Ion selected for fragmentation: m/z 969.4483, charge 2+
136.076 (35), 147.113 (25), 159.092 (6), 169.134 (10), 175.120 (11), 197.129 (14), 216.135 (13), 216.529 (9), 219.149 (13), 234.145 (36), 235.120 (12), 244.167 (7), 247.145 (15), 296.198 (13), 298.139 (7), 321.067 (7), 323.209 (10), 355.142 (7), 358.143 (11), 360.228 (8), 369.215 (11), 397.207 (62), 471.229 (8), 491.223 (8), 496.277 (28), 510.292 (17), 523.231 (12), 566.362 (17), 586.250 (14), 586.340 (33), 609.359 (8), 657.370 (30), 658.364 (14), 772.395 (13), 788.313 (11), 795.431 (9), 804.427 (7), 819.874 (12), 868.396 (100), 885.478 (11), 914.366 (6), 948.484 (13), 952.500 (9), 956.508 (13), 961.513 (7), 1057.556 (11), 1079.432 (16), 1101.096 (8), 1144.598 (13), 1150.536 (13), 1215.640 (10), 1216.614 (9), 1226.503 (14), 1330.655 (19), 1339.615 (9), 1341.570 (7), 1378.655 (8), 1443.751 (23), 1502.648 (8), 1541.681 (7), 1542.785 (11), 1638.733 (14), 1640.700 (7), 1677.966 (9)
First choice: TTPPM[Dioxidation]LDSDGSFFLYSK
ID confidence: fairly high
Runners-up: none close
Chemical formula: C87H128N18O30S
Monoisotopic mass: 1936.8764 Da
Precursor mass error: +2.9 ppm
Matched intensity: 42%
Order not fixed by the main ion series: L6-D7, S8-D9, G10-S11
Labelled peaks:
136.076 35 imm Y
147.113 25 y1
159.092 6 ?
169.134 10 ?
175.120 11 ?
197.129 14 ?
216.135 13 y2-H2O
216.529 9 ?
219.149 13 ?
234.145 36 y2
235.120 12 ?
244.167 7 ?
247.145 15 ?
296.198 13 ?
298.139 7 ?
321.067 7 ?
323.209 10 ?
355.142 7 ?
358.143 11 internal PPM[Dioxidation]
360.228 8 ?
369.215 11 a4
397.207 62 b4
471.229 8 internal PPM[Dioxidation]L
491.223 8 ?
496.277 28 ?
510.292 17 y4
523.231 12 ?
566.362 17 ?
586.250 14 internal PPM[Dioxidation]LD
586.340 33 ?
609.359 8 ?
657.370 30 ?
658.364 14 ?
772.395 13 ?
788.313 11 ?
795.431 9 ?
804.427 7 y6
819.874 12 y14^2
868.396 100 y15^2
885.478 11 ?
914.366 6 ?
948.484 13 y8
952.500 9 ?
956.508 13 ?
961.513 7 ?
1057.556 11 ?
1079.432 16 ?
1101.096 8 ?
1144.598 13 ?
1150.536 13 y10
1215.640 10 ?
1216.614 9 ?
1226.503 14 ?
1330.655 19 ?
1339.615 9 ?
1341.570 7 ?
1378.655 8 y12
1443.751 23 ?
1502.648 8 ?
1541.681 7 b14
1542.785 11 ?
1638.733 14 y14
1640.700 7 ?
1677.966 9 ?

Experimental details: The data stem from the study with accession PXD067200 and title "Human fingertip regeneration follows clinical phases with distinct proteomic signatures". organism=Homo sapiens. Conditions of this sample: material: wound fluid; clinical group: fingertip amputation wound; treatment: silicone finger cap. enzyme=trypsin. The experiment used Q Exactive HF as its mass spectrometer.